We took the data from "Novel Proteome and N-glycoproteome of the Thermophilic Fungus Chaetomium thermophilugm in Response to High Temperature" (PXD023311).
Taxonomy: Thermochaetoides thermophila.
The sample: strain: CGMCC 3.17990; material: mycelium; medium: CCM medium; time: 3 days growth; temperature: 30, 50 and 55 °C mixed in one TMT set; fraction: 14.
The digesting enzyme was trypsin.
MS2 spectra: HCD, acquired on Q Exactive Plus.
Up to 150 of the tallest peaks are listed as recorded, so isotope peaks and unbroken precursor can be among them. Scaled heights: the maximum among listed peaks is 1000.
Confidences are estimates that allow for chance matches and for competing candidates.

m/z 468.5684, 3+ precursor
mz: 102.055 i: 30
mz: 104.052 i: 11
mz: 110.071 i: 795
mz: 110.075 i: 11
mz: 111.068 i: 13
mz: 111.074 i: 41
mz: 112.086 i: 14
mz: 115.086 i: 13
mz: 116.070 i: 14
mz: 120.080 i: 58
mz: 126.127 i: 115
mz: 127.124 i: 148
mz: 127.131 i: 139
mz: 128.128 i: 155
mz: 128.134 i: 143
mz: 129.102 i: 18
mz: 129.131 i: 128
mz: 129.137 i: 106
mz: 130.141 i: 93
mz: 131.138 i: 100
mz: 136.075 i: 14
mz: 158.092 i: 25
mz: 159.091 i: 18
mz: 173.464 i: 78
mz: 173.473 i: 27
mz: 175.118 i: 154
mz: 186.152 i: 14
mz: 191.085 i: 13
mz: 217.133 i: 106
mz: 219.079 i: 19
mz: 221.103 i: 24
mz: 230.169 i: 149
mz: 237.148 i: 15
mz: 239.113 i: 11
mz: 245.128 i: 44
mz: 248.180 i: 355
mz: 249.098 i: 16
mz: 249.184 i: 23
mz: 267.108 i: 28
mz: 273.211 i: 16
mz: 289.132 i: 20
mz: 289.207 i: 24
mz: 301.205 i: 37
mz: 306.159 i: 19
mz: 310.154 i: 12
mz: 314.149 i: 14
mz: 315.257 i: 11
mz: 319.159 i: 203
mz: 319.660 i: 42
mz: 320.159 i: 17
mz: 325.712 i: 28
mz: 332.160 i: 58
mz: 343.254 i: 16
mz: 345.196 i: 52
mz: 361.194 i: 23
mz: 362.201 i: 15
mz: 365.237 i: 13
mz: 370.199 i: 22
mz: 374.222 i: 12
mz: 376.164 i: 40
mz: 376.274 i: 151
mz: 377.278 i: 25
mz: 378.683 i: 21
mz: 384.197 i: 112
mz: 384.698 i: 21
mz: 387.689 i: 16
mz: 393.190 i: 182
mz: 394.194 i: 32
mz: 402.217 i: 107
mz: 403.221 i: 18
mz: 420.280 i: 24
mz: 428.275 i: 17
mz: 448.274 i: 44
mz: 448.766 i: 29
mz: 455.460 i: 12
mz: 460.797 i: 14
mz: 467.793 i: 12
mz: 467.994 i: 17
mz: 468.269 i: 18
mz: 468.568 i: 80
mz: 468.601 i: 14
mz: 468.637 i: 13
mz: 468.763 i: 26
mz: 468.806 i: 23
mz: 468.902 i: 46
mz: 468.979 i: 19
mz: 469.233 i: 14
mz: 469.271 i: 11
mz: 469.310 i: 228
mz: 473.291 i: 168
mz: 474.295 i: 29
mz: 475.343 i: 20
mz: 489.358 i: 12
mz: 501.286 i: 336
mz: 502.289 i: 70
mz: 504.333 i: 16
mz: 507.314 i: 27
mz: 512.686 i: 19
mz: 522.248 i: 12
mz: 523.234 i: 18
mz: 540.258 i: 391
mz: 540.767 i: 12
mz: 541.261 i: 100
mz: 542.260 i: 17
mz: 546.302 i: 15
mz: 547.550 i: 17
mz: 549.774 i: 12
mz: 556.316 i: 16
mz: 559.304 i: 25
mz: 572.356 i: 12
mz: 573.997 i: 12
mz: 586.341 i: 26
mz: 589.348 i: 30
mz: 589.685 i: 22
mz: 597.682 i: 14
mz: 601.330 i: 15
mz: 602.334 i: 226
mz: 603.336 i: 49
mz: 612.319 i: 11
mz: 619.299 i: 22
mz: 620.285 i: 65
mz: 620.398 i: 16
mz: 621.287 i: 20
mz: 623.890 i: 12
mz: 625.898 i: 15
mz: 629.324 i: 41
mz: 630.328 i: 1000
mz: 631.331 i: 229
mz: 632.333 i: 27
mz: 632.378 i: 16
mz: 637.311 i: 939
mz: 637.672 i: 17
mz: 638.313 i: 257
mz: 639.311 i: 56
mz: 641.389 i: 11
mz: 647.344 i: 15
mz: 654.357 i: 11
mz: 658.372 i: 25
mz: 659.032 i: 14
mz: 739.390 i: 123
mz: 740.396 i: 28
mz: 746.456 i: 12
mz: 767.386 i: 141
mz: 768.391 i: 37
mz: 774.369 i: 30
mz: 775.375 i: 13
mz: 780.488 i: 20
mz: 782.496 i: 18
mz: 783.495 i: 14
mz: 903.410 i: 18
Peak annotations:
175.118: y1
306.159: y2
393.190: y3
540.258: y4
637.311: y5
319.159: y5++
774.369: y6
387.689: y6++
903.410: y7
345.196: b1
402.217: b2
501.286: b3
630.328: b4
767.386: b5
384.197: b5++
549.774: b8++
158.092: y1-NH3
289.132: y2-NH3
376.164: y3-NH3
522.248: y4-H2O
523.234: y4-NH3
619.299: y5-H2O
620.285: y5-NH3
310.154: y5-H2O++
378.683: y6-H2O++
612.319: b4-H2O
540.767: b8-H2O++
374.222: a2
473.291: a3
602.334: a4
739.390: a5
468.568: precursor+++
191.085: int. SM-CO
217.133: int. PF-CO
219.079: int. SM
239.113: int. EH-CO
245.128: int. PF
249.098: int. EH-H2O
267.108: int. EH
314.149: int. PFS-H2O
332.160: int. PFS
102.055: E immonium
104.052: M immonium
110.071: H immonium
112.086: R-NH3 immonium
120.080: F immonium
230.169: tag ion
126.127: reporter ion
127.124: reporter ion
127.131: reporter ion
128.128: reporter ion
128.134: reporter ion
129.131: reporter ion
129.137: reporter ion
130.141: reporter ion
131.138: reporter ion
111.074: H immonium isotope
319.660: y5++ isotope
320.159: y5++ 2nd isotope
384.698: b5++ isotope
394.194: y3 isotope
403.221: b2 isotope
474.295: a3 isotope
502.289: b3 isotope
541.261: y4 isotope
542.260: y4 2nd isotope
603.336: a4 isotope
621.287: y5-NH3 isotope
631.331: b4 isotope
632.333: b4 2nd isotope
638.313: y5 isotope
639.311: y5 2nd isotope
740.396: a5 isotope
768.391: b5 isotope
775.375: y6 isotope
Top candidate: [TMT6plex]-DGVEHPFSMR - 0.99
Modifications: a TMT 6/10/11-plex tag on the N-terminus; Formula: C58[13C]4H95N16[15N]O18S; Backbone bonds with an ion: 9 of 9; From protein: CCR4-Not complex 3'-5'-exoribonuclease subunit Ccr4 (CTHT_0068500, G0SH31); Position in protein: 704-713; Species: Chaetomium thermophilum; Stretches of unproven order: none